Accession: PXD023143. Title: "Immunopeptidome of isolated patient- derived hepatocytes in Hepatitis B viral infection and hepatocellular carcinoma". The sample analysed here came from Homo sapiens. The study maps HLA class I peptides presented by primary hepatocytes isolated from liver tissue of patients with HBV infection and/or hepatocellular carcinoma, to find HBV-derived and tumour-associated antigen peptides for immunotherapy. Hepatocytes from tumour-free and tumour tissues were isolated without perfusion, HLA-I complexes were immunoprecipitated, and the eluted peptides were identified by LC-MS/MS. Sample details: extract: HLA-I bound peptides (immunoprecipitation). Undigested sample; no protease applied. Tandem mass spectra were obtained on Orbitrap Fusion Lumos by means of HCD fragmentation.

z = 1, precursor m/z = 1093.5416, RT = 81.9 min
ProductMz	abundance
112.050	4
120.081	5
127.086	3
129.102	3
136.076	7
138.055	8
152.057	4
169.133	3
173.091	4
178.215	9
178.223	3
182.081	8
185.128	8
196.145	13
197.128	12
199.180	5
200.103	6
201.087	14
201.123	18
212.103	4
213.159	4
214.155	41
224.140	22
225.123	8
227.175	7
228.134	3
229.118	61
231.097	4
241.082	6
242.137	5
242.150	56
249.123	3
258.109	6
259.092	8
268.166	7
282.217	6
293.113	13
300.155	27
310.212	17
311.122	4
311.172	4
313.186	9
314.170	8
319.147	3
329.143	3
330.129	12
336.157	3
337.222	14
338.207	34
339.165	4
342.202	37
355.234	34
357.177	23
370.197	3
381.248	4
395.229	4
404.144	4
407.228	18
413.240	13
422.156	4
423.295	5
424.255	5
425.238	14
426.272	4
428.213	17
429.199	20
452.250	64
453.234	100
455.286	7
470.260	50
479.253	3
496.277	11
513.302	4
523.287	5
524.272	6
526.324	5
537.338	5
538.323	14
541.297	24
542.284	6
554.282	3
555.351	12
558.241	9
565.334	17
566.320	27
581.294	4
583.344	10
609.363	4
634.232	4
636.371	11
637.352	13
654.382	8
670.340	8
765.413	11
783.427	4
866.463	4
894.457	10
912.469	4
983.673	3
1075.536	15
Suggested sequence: QLIDLAEEY (very strong)
Mods: none
Chemical formula: C49H76N10O18
Precursor mass error: +0.4 ppm
Explained intensity: 52%
Cleavages seen: 7 of 8
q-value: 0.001
Protein's organism: Homo sapiens
Precursor neutral mass: 1092.534 Da
Fragment assignments:
136.076 imm(Y)
182.081 y1
214.155 a2
242.150 b2
293.113 y2-H2O
300.155 DLA internal
311.122 y2
314.170 LAE internal
330.129 AEE internal
342.202 LID internal
355.234 b3
413.240 IDLA internal
422.156 y3-H2O
429.199 DLAE internal
452.250 b4-H2O
453.234 b4-NH3
455.286 LIDL internal
470.260 b4
555.351 a5
565.334 b5-H2O
566.320 b5-NH3
583.344 b5
636.371 b6-H2O
637.352 b6-NH3
654.382 b6
765.413 b7-H2O
783.427 b7
894.457 b8-H2O
912.469 b8
1075.536 prec-H2O